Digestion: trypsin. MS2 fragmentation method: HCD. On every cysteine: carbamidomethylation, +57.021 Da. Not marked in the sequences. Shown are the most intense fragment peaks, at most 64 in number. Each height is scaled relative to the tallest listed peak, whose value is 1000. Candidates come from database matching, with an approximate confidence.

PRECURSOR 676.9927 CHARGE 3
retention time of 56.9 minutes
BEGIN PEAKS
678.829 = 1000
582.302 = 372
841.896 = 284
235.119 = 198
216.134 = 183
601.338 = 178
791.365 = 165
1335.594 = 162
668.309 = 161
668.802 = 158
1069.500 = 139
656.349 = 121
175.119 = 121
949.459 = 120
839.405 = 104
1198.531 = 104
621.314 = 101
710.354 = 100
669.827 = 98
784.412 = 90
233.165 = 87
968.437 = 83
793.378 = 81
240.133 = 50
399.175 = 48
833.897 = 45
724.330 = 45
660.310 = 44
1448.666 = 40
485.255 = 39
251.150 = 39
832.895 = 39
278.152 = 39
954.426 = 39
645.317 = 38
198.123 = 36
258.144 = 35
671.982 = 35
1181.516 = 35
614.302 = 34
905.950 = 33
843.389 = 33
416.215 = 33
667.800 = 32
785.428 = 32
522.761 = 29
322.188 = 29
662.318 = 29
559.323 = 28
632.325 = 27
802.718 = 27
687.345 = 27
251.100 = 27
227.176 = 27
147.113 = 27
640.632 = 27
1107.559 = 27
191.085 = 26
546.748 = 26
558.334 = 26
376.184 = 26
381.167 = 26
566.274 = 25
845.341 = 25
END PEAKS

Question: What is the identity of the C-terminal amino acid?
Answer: Arginine, written R.

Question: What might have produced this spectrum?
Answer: MSKPHLHETEEQPYFR (0.99)

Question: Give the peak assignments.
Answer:
* 175.12 = y1+
* 191.09 = a2+
* 322.19 = y2+
* 416.22 = b7++
* 485.26 = y3+
* 582.30 = y4+
* 614.30 = int(PHLHE)
* 660.31 = b11++
* 668.31 = y10++
* 710.35 = y5+
* 724.33 = b12++
* 793.38 = y12++
* 832.90 = y13-H2O++
* 839.41 = y6+
* 841.90 = y13++
* 905.95 = y14++
* 949.46 = y15++
* 968.44 = y7+
* 1069.50 = y8+
* 1181.52 = y9-NH3+
* 1198.53 = y9+
* 1335.59 = y10+
* 1448.67 = y11+

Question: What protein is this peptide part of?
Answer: Zinc finger protein 652 (ZNF652, Q9Y2D9), residues 67 to 82.

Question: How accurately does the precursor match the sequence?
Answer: Theory gives m/z 676.9914; the error is then +1.9 ppm.

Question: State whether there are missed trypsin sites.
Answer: No missed cleavages.

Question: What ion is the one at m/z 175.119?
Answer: m/z 175.119 is labelled y1+, which refers to the last residue (R), charge 1+.